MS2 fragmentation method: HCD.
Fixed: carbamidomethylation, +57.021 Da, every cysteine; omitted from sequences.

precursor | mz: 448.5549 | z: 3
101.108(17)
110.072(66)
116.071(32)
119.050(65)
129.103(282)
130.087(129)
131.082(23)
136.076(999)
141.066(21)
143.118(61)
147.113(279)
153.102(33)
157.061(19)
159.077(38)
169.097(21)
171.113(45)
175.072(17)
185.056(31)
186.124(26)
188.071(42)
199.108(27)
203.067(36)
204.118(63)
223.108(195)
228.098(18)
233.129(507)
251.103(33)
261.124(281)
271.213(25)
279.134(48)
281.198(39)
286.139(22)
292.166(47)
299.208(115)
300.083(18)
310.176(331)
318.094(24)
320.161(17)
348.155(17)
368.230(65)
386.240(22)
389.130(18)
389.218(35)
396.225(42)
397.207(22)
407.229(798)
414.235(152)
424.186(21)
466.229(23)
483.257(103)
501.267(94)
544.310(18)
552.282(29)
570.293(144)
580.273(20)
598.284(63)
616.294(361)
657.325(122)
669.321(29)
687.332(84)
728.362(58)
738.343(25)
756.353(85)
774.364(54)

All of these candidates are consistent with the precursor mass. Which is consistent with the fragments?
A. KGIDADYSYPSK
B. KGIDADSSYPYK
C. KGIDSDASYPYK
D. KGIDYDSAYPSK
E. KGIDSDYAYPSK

The answer is C.

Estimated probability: 99%
What each peak is:
- 101.108: a1+
- 129.103: y1-H2O+
- 130.087: y1-NH3+
- 131.082: internal-AS-CO
- 136.076: immonium Y
- 141.066: internal-AS-H2O
- 143.118: internal-GI-CO
- 147.113: y1+
- 159.077: internal-AS
- 169.097: b2-NH3+
- 171.113: internal-GI
- 175.072: internal-DS-CO
- 185.056: internal-DS-H2O
- 186.124: b2+
- 199.108: b4-NH3++
- 203.067: internal-DS
- 204.118: y3++
- 223.108: internal-SY-CO
- 233.129: internal-YP-CO
- 251.103: internal-SY
- 261.124: internal-YP
- 271.213: a3+
- 281.198: b3-H2O+
- 286.139: internal-GID
- 292.166: y2-H2O+
- 299.208: b3+
- 300.083: internal-DSD-H2O
- 310.176: y2+
- 318.094: internal-DSD
- 320.161: y5-H2O++
- 348.155: internal-SYP
- 386.240: a4+
- 389.130: internal-DSDA
- 389.218: y3-H2O+
- 396.225: b4-H2O+
- 397.207: b4-NH3+
- 407.229: y3+
- 414.235: b4+
- 424.186: internal-YPY
- 483.257: b5-H2O+
- 501.267: b5+
- 552.282: y4-H2O+
- 570.293: y4+
- 598.284: b6-H2O+
- 616.294: b6+
- 657.325: y5+
- 669.321: b7-H2O+
- 687.332: b7+
- 728.362: y6+
- 756.353: b8-H2O+
- 774.364: b8+